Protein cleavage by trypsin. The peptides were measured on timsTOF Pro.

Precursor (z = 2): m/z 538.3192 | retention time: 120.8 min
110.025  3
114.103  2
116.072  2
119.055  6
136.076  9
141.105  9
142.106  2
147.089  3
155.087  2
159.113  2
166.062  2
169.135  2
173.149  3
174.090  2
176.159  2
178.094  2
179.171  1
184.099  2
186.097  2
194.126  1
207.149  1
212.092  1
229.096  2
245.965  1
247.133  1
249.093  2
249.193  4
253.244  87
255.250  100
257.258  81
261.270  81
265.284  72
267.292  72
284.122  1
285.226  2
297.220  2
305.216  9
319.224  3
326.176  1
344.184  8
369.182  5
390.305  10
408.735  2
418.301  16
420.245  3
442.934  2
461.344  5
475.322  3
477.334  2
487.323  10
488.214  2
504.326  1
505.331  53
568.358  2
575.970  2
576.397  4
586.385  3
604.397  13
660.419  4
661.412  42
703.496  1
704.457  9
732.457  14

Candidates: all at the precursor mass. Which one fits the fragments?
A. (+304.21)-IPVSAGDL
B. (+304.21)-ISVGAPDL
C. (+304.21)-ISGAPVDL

B

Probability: 98%
Marked peaks:
mz,ion
247.13,y2
284.12,internal APD
305.22,tag ion
326.18,y3-H2O
344.18,y3
390.31,a1
418.30,b1
477.33,a2
487.32,b2-H2O
505.33,b2
576.40,a3
586.39,b3-H2O
604.40,b3
661.41,b4
732.46,b5